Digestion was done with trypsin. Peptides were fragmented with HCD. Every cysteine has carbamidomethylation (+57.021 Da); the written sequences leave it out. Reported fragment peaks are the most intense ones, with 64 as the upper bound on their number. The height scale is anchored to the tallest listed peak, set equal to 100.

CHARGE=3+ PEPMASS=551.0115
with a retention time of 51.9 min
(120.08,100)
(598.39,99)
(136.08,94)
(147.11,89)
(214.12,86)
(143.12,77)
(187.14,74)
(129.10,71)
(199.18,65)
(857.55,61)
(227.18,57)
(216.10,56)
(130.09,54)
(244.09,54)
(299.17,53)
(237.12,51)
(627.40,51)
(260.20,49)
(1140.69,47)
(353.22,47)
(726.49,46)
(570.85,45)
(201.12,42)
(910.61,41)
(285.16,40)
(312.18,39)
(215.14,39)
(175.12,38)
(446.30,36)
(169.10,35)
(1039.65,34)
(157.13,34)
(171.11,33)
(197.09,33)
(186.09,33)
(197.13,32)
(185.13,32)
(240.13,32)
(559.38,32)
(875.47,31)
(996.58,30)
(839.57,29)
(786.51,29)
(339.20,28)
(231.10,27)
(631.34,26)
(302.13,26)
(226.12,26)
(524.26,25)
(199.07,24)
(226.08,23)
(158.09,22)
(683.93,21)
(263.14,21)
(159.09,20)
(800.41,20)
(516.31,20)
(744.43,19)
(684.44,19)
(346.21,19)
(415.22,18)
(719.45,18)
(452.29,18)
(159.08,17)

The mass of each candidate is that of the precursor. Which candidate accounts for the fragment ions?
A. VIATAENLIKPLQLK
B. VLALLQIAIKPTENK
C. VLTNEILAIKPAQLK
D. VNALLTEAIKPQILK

D, sequence VNALLTEAIKPQILK. Matched ions (b and y): 5 for A, 1 for B, 3 for C and 15 for D.

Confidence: firm, 99%
Peak annotations:
  598.39 y5+
  147.11 y1+
  214.12 b2+
  187.14 y3++
  129.10 y1-H2O+
  130.09 y1-NH3+
  299.17 NAL internal
  627.40 y11++
  260.20 y2+
  1140.69 y10+
  726.49 y6+
  570.85 y10++
  910.61 y8+
  285.16 b3+
  1039.65 y9+
  197.09 b2-NH3+
  839.57 y7+
  339.20 PQI internal
  683.93 y12++
  415.22 LTEA internal
  719.45 y13++
  452.29 PQIL internal
Further peaks fit a co-eluting peptide: NEANLLSLVK, 2+, precursor 550.82. Ions: b2+ 244.09, y4+ 446.30, y5+ 559.38, y7+ 786.51, y8+ 857.55